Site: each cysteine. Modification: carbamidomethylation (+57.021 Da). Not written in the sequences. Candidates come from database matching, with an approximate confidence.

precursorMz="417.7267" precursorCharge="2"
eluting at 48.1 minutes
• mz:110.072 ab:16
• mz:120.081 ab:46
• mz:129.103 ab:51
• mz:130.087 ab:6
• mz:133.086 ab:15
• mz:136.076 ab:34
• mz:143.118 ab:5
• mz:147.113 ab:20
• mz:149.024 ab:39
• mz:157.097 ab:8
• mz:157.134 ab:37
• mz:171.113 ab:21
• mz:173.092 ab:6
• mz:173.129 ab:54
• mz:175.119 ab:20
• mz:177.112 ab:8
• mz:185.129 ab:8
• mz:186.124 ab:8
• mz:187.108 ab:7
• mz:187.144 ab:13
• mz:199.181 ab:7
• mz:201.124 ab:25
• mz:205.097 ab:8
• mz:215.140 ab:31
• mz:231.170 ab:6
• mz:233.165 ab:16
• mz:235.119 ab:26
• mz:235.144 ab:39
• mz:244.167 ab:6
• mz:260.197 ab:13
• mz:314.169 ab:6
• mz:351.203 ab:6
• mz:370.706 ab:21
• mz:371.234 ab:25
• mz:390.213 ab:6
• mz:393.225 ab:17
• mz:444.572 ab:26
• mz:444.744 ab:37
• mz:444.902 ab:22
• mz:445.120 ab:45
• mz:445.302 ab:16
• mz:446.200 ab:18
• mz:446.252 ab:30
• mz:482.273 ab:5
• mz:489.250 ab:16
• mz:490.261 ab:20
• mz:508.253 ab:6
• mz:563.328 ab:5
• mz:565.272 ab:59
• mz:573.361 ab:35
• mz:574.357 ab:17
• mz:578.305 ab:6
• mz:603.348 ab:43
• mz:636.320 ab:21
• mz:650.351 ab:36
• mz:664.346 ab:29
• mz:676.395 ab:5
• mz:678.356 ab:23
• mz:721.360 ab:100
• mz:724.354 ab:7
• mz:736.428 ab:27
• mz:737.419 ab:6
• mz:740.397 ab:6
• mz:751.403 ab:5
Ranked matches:
* IGVGDAFR (confidence 99%)
Formula: C37H59N11O11; Calculated mass: 833.4396 Da; Mass error: -0.8 ppm; Explained intensity: 22%; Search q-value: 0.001; From protein: Integrin alpha-M (ITGAM, P11215); Residues: 285-292; Taxon: Homo sapiens; Peptide ends: one end was not made by the enzyme
Fragment annotation: y7 at 721.360 | y5 at 565.272 | immonium F at 120.081 | y6 at 664.346 | b2 at 171.113 | y1 at 175.119 | y3 at 393.225 | y4 at 508.253 | a2 at 143.118

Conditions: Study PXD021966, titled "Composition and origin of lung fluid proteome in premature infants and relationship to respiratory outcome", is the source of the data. The sample comes from Homo sapiens. Peptides were produced with trypsin as the protease. Instrument: Q Exactive; fragmentation: HCD.